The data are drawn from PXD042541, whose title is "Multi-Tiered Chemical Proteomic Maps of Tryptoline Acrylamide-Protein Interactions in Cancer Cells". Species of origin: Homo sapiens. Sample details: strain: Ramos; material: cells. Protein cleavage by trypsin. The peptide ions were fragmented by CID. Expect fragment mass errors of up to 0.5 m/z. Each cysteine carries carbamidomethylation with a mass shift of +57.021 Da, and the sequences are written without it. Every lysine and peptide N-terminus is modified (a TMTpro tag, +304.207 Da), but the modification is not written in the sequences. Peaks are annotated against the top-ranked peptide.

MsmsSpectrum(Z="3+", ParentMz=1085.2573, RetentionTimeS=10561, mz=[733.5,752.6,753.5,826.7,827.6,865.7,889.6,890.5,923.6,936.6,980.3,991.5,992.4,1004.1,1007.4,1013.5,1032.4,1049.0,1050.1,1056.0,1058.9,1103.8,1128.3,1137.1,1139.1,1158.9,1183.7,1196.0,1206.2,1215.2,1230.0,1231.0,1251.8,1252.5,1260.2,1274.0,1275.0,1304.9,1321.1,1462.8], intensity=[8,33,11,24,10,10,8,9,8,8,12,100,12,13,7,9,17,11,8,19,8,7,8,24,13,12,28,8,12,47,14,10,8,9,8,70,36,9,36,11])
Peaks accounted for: y6 at 752.6; y6 isotope at 753.5; y7 or y15²⁺ at 865.7; y18²⁺ at 991.5; y19²⁺ at 1049.0; b20²⁺ at 1139.1; b9 at 1158.9; b22²⁺ at 1251.8; b10 at 1274.0; b10 isotope at 1275.0
Best hit: LAASVLDALDPPGPTLDPLDLLPYSETR (possible, 60%)